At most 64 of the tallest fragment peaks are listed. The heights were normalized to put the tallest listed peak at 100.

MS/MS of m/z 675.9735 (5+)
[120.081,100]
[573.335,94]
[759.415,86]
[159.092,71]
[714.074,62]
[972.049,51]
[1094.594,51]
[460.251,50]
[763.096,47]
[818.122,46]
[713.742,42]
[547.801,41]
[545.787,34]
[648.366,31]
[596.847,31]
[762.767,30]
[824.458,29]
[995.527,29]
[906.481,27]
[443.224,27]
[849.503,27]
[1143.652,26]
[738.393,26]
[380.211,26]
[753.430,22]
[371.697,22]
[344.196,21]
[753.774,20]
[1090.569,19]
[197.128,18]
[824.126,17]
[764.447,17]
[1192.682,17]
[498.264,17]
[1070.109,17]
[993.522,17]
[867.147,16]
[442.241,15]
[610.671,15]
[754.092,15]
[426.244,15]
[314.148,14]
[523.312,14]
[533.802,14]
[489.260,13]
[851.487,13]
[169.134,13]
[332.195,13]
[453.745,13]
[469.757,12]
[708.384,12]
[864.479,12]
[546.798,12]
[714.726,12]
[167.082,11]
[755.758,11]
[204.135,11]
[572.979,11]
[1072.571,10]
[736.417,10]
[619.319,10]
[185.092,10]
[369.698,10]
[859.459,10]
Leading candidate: LRPQQDLSGVPPKYHLLPVFPSFWIQQGK
P(correct): 99%
Modified residues: none
Calculated monoisotopic mass: 3374.8292 Da
Mass error: +0.6 ppm
Labelled peaks:
204.135,y2
332.195,y3
460.251,y4
573.335,y5
759.415,y6
380.211,y6^2
906.481,y7
453.745,y7^2
993.522,y8
1090.569,y9
545.787,y9^2
619.319,y10^2
738.393,b6
369.698,b6^2
426.244,b7^2
469.757,b8^2
995.527,b9
498.264,b9^2
1094.594,b10
547.801,b10^2
572.979,b15^3
610.671,b16^3
972.049,b17^2
648.366,b17^3
1070.109,b19^2
713.742,b19^3
1143.652,b20^2
762.767,b20^3
824.126,b22^3
442.241,y4-H2O
443.224,y4-NH3
371.697,y6-NH3^2
708.384,y12-H2O^2
489.260,b9-H2O^2
167.082,int(PS-H2O)
169.134,int(VP-CO)
185.092,int(PS)
197.128,int(VP)
314.148,int(QQG)
344.196,int(PVF)
736.417,int(PPKYHL)
120.081,immonium F
159.092,immonium W
714.074,b19^3 iso1
763.096,b20^3 iso1
824.458,b22^3 iso1

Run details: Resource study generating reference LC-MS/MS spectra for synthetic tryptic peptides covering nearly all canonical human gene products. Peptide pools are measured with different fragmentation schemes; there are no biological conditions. Sample details: run type: standard. Fragmentation by HCD. These are synthetic peptides, not a digest.